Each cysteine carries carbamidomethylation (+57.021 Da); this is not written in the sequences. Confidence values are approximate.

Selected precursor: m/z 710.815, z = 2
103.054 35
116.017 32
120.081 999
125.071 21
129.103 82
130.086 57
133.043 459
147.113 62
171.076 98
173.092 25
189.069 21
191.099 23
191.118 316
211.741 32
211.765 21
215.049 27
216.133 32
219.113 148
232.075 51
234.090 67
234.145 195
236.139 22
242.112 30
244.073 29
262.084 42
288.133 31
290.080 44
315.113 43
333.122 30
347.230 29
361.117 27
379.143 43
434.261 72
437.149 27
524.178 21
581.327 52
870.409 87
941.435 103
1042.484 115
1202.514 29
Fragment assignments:
- 147.113: y1+ +K
- 234.145: y2+ +S
- 347.230: y3+ +I
- 434.261: y4+ +S
- 581.327: y5+ +F
- 870.409: y7+ +CE
- 941.435: y8+ +A
- 1042.484: y9+ +T
- 1202.514: y10+ +C
- 219.113: b2+ +FA
- 379.143: b3+ +C
- 129.103: y1-H2O+
- 130.086: y1-NH3+
- 216.133: y2-H2O+
- 191.118: a2+
- 173.092: int(TA)
- 232.075: int(AC)
- 234.090: int(CT-CO)
- 244.073: int(CT-H2O)
- 262.084: int(CT)
- 290.080: int(CE)
- 315.113: int(ACT-H2O)
- 333.122: int(ACT)
- 361.117: int(ACE)
- 437.149: int(CEF)
- 524.178: int(CEFS)
- 120.081: F immonium
- 133.043: C(cam) immonium
Match: FACTACEFSISK (prob. 0.99)
Elemental formula: C61H93N15O20S2 | Matched intensity: 89% | Bonds covered: 9 of 11 | From protein: DNA topoisomerase (topB, Q0K5G1) | Position in protein: 644-655 | Protein's organism: Cupriavidus necator | Observed mass: 1419.615 Da | Order taken from the database: F1-A2, C6-E7

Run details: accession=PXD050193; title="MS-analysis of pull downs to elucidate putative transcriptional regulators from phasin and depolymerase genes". The biological source of the sample is Cupriavidus necator H16. Digestion enzyme: trypsin. Spectra from Q Exactive HF. Fragments with a clear isotope pattern were recalculated as singly charged ions.